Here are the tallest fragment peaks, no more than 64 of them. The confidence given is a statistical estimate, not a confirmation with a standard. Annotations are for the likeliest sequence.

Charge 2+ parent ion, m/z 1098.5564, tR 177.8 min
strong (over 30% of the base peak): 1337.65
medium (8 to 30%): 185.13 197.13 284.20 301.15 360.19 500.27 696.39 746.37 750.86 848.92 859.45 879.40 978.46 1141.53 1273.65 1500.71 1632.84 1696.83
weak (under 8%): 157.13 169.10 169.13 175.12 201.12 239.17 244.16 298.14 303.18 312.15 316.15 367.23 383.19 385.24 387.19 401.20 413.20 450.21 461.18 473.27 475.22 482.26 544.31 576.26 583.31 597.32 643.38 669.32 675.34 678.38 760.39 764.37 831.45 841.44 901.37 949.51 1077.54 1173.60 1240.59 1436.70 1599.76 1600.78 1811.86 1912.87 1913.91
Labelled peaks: 1337.65 y12, 1696.83 y15, 1273.65 y12-CH4SO, 1500.71 y13, 859.45 b8, 185.13 b2, 500.27 b5, 848.92 y15 2+, 360.19 internal PVY, 750.86 y13 2+, 696.39 b7, 197.13 internal PV, 1141.53 y10, 879.40 y8, 1632.84 y15-CH4SO, 978.46 y9, 284.20 b3, 482.26 b5-H2O, 1811.86 y16, 764.37 y7, 1436.70 y13-CH4SO, 413.20 internal VTDP, 669.32 y12 2+, 316.15 internal VTD, 169.13 internal PV-CO, 597.32 b6, 298.14 internal VTD-H2O, 175.12 y1, 675.34 internal PVYVDT, 841.44 b8-H2O, 367.23 b4-H2O, 387.19 internal AVTD, 831.45 a8, 312.15 internal DPV, 475.22 internal DPVY, 201.12 internal VT, 1240.59 y11, 678.38 b7-H2O, 157.13 a2, 303.18 y3, 450.21 y4, 385.24 b4
Match: IAVTDPVYPVYVDTNVM(ox)AGR
Match probability: 99%
Elemental formula: C98H154N24O31S
Mass error: +2.3 ppm
Matched intensity: 81%
Backbone bonds with an ion: 15 of 19
Observed mass: 2195.098 Da
Order not shown by the fragments: I1-A2, T14-V16, A18-G19

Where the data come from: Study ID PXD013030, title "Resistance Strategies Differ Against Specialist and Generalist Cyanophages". The sample: organism: Synechococcus; treatment: cyanophage infection. Peptides were generated by digestion with trypsin. These are HCD spectra acquired on Q Exactive.